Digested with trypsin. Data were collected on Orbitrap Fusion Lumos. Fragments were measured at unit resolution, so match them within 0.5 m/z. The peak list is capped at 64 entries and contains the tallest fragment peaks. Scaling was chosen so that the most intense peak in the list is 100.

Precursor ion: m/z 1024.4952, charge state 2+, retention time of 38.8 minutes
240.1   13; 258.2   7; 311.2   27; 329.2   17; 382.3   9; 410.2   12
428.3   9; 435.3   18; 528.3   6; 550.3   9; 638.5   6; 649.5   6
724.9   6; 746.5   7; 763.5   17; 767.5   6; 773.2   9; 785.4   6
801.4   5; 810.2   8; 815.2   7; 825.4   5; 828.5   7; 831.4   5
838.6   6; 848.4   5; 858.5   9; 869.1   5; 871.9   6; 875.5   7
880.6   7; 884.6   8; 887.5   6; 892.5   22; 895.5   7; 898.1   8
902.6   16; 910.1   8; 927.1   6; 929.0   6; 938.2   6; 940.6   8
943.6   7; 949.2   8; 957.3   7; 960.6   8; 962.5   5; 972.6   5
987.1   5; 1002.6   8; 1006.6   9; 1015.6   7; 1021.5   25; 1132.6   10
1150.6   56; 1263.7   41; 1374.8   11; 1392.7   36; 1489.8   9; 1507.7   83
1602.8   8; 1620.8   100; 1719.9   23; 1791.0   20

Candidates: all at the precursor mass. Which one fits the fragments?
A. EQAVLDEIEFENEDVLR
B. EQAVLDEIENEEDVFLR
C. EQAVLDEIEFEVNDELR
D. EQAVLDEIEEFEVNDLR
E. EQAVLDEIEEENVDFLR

The answer is E, EQAVLDEIEEENVDFLR. b and y ion matches: 14 for A, 16 for B, 14 for C, 15 for D and 19 for E.

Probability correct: 0.99
Fragment assignments:
- 1620.8: y13
- 1507.7: y12
- 1150.6: y9
- 1263.7: y10
- 1392.7: y11
- 311.2: b3-18
- 1021.5: y8
- 1719.9: y14
- 892.5: y7
- 1791.0: y15
- 435.3: y3
- 763.5: y6
- 329.2: b3
- 240.1: b2-18
- 410.2: b4-18
- 1374.8: y11-18
- 1132.6: y9-18
- 550.3: y4
- 1489.8: y12-18
- 428.3: b4
- 1602.8: y13-18
- 258.2: b2
- 875.5: y7-17
- 880.6: b8-18
- 1015.6: precursor-18^2
- 746.5: y6-17
- 649.5: y5
- 785.4: b7
- 638.5: b6-18
- 767.5: b7-18